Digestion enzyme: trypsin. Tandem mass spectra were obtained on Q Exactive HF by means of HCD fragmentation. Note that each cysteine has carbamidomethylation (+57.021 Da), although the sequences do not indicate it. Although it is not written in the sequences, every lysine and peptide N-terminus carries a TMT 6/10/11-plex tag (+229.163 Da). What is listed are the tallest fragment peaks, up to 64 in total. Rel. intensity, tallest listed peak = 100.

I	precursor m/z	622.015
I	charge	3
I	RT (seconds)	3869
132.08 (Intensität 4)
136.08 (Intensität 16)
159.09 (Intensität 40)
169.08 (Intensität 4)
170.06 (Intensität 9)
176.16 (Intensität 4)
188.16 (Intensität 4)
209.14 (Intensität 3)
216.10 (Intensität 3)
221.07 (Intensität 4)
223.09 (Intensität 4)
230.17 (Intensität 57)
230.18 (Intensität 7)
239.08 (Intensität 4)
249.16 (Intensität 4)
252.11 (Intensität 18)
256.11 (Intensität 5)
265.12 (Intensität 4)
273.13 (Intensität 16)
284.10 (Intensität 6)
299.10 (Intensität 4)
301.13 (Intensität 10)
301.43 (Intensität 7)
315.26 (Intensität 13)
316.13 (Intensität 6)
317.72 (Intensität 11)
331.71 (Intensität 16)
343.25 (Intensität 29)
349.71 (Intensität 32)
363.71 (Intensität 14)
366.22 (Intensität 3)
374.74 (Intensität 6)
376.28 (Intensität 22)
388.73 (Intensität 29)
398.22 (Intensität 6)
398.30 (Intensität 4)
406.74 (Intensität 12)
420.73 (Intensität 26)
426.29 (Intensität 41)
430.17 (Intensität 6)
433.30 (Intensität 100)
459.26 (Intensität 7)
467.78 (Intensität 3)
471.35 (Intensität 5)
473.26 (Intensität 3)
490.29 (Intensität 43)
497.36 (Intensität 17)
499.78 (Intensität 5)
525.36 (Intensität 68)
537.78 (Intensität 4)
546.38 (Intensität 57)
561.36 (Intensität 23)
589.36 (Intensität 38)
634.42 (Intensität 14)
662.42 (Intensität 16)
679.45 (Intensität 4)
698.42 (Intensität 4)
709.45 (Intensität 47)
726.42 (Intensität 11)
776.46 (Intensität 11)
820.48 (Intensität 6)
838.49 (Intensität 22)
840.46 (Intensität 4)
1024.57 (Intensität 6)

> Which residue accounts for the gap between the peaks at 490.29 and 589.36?
Observed difference: 99.07. Matching residue: valine (V). Residue mass: 99.07.

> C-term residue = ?
Lysine (K)

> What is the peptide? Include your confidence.
LM(+15.99)VHNWEYLGK (0.99)

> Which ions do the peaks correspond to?
376.28,y1+
433.30,y2+
546.38,y3+
709.45,y4+
838.49,y5+
1024.57,y6+
343.25,b1+
490.29,b2+
589.36,b3+
726.42,b4+
363.71,b4++
840.46,b5+
420.73,b5++
820.48,y5-H2O+
426.29,b2-CH4SO+
525.36,b3-CH4SO+
662.42,b4-CH4SO+
776.46,b5-CH4SO+
315.26,a1+
561.36,a3+
698.42,a4+
252.11,internal HN
273.13,internal NW-CO
301.13,internal NW
316.13,internal WE
430.17,internal NWE
136.08,immonium Y
159.09,immonium W
230.17,whole tag

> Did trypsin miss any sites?
Count: 0.

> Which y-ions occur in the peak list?
y1, y2, y3, y4, y5 and y6.

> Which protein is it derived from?
V-type proton ATPase subunit H (Atp6v1h, Q8BVE3), residues 459 to 469.